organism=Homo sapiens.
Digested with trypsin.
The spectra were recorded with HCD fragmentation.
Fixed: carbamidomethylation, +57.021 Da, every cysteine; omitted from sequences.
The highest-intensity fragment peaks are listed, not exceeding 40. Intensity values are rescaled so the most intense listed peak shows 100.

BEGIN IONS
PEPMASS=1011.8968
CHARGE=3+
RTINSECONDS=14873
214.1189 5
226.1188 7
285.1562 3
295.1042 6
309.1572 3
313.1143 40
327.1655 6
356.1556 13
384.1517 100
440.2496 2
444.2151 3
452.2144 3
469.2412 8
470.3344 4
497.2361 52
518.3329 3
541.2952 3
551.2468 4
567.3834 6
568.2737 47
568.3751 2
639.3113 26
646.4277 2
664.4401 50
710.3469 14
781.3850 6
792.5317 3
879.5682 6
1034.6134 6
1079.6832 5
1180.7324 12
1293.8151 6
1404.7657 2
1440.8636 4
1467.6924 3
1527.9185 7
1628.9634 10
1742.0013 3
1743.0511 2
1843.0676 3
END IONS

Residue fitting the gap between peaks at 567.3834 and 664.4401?
Gap: 97.0567 | Match: proline (P) | Residue mass: 97.0528

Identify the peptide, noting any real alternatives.
[-17.0265]-QSNALAAAAANPQTLTSFITSLSKPPPLIK
Conf.: confident
Lower-ranked matches: n/a

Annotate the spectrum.
- 214.1189: int AAA
- 226.1188: int PQ
- 285.1562: int AAAA
- 295.1042: b3-H2O
- 309.1572: int PQT-H2O
- 313.1143: b3
- 327.1655: int PQT
- 356.1556: a4
- 384.1517: b4
- 440.2496: int PQTL
- 469.2412: a5
- 470.3344: y4
- 497.2361: b5
- 518.3329: int PPPLI
- 541.2952: int PQTLT
- 551.2468: b6-NH3
- 567.3834: y5
- 568.2737: b6
- 639.3113: b7
- 664.4401: y6
- 710.3469: b8
- 781.3850: b9
- 792.5317: y7
- 879.5682: y8
- 1034.6134: y19++
- 1079.6832: y10
- 1180.7324: y11
- 1293.8151: y12
- 1527.9185: y14
- 1628.9634: y15

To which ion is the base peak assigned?
It is b4 at m/z 384.1517: the first 4 residues (QSNA), charge 1+.

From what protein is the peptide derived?
Probable JmjC domain-containing histone demethylation protein 2C (JMJD1C, Q15652), residues 1122 to 1151.